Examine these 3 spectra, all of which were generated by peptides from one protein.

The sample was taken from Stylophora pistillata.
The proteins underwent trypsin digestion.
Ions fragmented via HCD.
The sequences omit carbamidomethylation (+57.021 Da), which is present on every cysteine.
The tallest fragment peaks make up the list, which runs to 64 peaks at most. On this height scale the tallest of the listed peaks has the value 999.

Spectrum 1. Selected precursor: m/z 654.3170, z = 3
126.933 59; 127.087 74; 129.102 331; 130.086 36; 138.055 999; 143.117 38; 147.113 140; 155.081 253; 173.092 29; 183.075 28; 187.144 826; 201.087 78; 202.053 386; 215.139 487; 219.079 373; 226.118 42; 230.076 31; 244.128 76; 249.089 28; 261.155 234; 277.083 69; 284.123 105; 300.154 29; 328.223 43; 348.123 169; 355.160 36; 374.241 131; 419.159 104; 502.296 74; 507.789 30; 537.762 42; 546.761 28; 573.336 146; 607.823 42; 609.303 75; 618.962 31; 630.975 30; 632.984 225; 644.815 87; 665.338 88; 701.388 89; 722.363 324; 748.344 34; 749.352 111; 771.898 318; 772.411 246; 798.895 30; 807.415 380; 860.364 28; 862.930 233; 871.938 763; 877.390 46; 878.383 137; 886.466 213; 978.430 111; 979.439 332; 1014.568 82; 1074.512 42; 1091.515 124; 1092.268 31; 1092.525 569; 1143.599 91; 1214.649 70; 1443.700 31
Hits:
1) AM[+15.9949]EAVNDAEKNAQAQINK, probability 0.99
Peak identities:
m/z 129.102: y1-H2O
m/z 130.086: y1-NH3
m/z 147.113: y1
m/z 155.081: b2-CH4SO
m/z 173.092: int EA-CO
m/z 183.075: int EA-H2O
m/z 201.087: int EA
m/z 219.079: b2
m/z 230.076: int ND
m/z 244.128: y2-NH3
m/z 249.089: int M[+15.9949]E-CO
m/z 261.155: y2
m/z 277.083: int M[+15.9949]E
m/z 284.123: b3-CH4SO
m/z 300.154: int EAV
m/z 348.123: b3
m/z 355.160: b4-CH4SO
m/z 374.241: y3
m/z 419.159: b4
m/z 502.296: y4
m/z 507.789: y9^2
m/z 573.336: y5
m/z 607.823: y11^2
m/z 632.984: precursor-CH4SO^3
m/z 665.338: y12^2
m/z 701.388: y6
m/z 722.363: y13^2
m/z 771.898: y14^2
m/z 798.895: y15-NH3^2
m/z 807.415: y15^2
m/z 862.930: y16-H2O^2
m/z 871.938: y16^2
m/z 886.466: y8
m/z 1014.568: y9
m/z 1143.599: y10
m/z 1214.649: y11
m/z 1443.700: y13
Likely interfering peptide: TILTEEQNETK, 2+, precursor 653.33. Ions: b2 215.139, b3 328.223, y6 748.344, y7 877.390, y8 978.430, y9 1091.515

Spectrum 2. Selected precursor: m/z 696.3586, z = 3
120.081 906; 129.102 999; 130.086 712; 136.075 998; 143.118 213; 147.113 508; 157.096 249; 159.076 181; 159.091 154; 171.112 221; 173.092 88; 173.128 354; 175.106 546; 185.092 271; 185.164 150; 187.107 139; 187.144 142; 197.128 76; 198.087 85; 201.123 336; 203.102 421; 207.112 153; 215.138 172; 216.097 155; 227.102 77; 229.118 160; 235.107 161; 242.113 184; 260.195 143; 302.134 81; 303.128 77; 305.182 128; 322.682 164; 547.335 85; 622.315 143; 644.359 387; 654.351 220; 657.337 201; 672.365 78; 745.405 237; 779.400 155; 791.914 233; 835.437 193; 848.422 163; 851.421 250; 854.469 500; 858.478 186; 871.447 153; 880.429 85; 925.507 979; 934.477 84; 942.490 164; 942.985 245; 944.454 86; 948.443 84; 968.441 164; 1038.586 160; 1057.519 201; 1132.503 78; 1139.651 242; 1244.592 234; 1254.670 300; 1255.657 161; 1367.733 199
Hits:
1) TTGSASSQLDTIASLEQHLK, probability 0.99
Peak identities:
m/z 129.102: y1-H2O
m/z 130.086: y1-NH3
m/z 147.113: y1
m/z 175.106: a2
m/z 185.092: b2-H2O
m/z 198.087: int GSA-H2O
m/z 203.102: b2
m/z 216.097: int GSA
m/z 242.113: b3-H2O
m/z 260.195: y2
m/z 303.128: int SSQ
m/z 654.351: y5
m/z 791.914: y14^2
m/z 835.437: y15^2
m/z 854.469: y7
m/z 925.507: y8
m/z 934.477: y18-NH3^2
m/z 942.985: y18^2
m/z 1038.586: y9
m/z 1139.651: y10
m/z 1254.670: y11
m/z 1367.733: y12

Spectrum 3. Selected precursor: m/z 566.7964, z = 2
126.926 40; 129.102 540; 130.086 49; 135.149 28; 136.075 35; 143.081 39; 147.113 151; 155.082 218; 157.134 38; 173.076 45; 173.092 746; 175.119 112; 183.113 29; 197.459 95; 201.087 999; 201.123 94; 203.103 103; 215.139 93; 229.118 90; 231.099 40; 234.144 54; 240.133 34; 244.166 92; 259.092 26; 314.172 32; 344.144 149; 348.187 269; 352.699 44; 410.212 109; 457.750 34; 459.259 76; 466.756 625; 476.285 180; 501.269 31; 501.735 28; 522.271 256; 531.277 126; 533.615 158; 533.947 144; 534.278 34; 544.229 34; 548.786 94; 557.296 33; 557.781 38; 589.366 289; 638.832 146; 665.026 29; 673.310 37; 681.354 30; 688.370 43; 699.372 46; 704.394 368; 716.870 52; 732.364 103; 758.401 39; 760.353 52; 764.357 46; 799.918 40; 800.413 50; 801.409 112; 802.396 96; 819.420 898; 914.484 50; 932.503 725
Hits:
1) AEIDDLKNSK, probability 0.99
Peak identities:
m/z 129.102: y1-H2O
m/z 130.086: y1-NH3
m/z 147.113: y1
m/z 173.092: a2
m/z 201.087: b2
m/z 201.123: int ID-CO
m/z 229.118: int ID
m/z 234.144: y2
m/z 314.172: b3
m/z 344.144: int IDD
m/z 348.187: y3
m/z 352.699: y6^2
m/z 410.212: y7^2
m/z 457.750: y8-H2O^2
m/z 459.259: y4-NH3
m/z 466.756: y8^2
m/z 476.285: y4
m/z 522.271: y9-H2O^2
m/z 531.277: y9^2
m/z 544.229: b5
m/z 589.366: y5
m/z 704.394: y6
m/z 801.409: y7-H2O
m/z 802.396: y7-NH3
m/z 819.420: y7
m/z 932.503: y8

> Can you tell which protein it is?
Kelch-like protein 12 (klhl12, A0A2B4SW58).